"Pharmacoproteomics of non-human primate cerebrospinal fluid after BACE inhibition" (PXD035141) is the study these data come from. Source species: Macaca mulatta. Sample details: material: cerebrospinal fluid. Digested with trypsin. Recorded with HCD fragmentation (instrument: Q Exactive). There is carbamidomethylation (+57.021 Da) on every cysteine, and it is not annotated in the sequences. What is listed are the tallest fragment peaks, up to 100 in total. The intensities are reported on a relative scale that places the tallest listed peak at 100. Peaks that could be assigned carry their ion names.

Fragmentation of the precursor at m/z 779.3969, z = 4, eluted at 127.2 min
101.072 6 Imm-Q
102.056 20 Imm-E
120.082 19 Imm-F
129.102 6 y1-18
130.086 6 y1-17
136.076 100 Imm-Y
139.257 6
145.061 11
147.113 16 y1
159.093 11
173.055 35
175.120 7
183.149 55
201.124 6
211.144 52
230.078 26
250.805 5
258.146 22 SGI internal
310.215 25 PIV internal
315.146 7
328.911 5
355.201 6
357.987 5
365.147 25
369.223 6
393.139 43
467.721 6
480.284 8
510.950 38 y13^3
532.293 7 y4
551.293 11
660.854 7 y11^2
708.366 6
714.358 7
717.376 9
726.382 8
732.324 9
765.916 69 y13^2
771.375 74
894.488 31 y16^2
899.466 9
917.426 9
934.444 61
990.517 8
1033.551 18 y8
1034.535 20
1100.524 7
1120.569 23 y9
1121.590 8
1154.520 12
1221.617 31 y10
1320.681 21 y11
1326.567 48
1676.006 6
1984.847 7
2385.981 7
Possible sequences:
* LHSGSDM[Oxidation]VQAERSGIPIVTSPYQIHFTK (prob. 0.90)
Mods: oxidation on M7
Elemental formula: C137H216N38O43S
Intensity explained: 42%
Bonds covered: 8 of 27
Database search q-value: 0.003
Cleavage: one end was not made by the enzyme
Order not fixed by the main ion series: L1-R12, S13-I15, P16-I17, P21-I24, H25-T27